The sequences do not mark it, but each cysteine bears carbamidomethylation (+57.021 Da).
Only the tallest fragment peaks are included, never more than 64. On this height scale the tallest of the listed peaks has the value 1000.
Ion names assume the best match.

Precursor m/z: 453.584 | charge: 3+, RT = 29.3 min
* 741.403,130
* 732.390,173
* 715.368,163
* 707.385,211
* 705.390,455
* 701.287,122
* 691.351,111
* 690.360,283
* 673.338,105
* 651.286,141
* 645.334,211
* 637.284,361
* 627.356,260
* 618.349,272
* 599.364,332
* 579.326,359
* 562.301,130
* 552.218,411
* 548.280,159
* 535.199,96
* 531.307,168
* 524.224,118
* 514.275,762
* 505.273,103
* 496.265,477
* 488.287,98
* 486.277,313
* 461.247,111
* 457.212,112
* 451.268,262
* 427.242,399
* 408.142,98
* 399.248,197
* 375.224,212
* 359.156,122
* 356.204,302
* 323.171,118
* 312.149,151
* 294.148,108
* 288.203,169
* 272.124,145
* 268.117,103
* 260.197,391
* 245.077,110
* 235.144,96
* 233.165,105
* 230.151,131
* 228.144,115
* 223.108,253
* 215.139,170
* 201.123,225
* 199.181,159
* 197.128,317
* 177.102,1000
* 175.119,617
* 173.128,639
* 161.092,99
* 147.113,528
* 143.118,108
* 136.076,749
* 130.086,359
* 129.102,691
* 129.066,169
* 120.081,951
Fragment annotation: 147.113 y1, 260.197 y2, 375.224 y3, 618.349 y6, 732.390 y7, 228.144 b2, 356.204 b3, 427.242 b4, 514.275 b5, 627.356 b6, 741.403 b7, 129.102 y1-H2O, 130.086 y1-NH3, 715.368 y7-NH3, 496.265 b5-H2O, 399.248 a4, 486.277 a5, 599.364 a6, 272.124 internal GVD, 359.156 internal SGVD
Candidate: RAQASLNSGVDLK
Confidence: 0.99
Alternatives: none
Mods: none
Chemical formula: C56H99N19O20
Theoretical neutral mass: 1357.7314 Da
Share of listed intensity explained: 37%
Protein match: MOB kinase activator 3B (MOB3B, Q86TA1)
Residues: 33-45

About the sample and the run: The sample derives from Homo sapiens. Sample conditions: strain: OSU-CLL; material: cells; treatment: alkyne-tagged analog 19; time: 2 h; extract: click-chemistry biotin azide streptavidin pull-down, tryptic digest. The proteins underwent trypsin digestion. Instrument = Orbitrap Fusion Lumos; fragmentation = HCD.